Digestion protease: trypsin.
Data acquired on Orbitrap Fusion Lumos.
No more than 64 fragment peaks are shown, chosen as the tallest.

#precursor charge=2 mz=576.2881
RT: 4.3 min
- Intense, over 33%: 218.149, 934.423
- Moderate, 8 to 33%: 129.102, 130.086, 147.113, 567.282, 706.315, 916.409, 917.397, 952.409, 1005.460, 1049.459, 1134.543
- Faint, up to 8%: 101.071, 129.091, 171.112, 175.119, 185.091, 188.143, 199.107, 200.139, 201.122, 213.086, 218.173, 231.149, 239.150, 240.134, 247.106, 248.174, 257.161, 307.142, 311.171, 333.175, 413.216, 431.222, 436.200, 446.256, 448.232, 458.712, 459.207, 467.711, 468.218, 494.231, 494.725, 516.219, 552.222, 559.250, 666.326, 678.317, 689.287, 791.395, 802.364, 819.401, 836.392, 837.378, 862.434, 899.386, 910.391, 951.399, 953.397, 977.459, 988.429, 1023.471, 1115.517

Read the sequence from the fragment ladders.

The precursor's neutral mass is 1150.562 Da, given m/z 576.2881 and charge 2+.

y series read C-terminus first; origin at water plus a proton (19.018):
y1 147.113: +128.095 = K
y2 218.149: +71.036 = A
y3 333.175: +115.026 = D
y4 446.256: +113.081 = L/I
From the final y ion to the full peptide (MH+): 705.31 = an unassigned stretch

The b series is read from the N-terminus and starts from a proton (1.007):
b? 448.232: +447.225 = an unassigned stretch
b? 706.315: +258.083 = tentatively E + E
b? 819.401: +113.086 = L/I
b? 934.423: +115.022 = D
b? 1005.460: +71.037 = A
Delta (MH+ - H2O - last b): 128.10 = K

Sequence with mass gaps: [447.225][258.083]LDAK. Mass does not tell L from I, so L stands for either.

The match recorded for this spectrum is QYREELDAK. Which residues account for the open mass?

447.225: QYR, 447.223 by calculation
258.083: EE, 258.085 by calculation
The whole peptide comes to 1150.562 Da, against 1150.562 measured.

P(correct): 99%
Marked peaks:
934.423: b7
218.149: y2
129.102: y1-H2O
147.113: y1
1005.460: b8
917.397: b7-NH3
567.282: p-H2O 2+
706.315: b5
130.086: y1-NH3
916.409: b7-H2O
689.287: b5-NH3
458.712: b7-H2O 2+
819.401: b6
200.139: y2-H2O
333.175: y3
459.207: b7-NH3 2+
101.071: a1
201.122: y2-NH3
678.317: a5
802.364: b6-NH3
467.711: b7 2+
494.231: b8-H2O 2+
446.256: y4
988.429: b8-NH3
448.232: b3
494.725: b8-NH3 2+
977.459: a8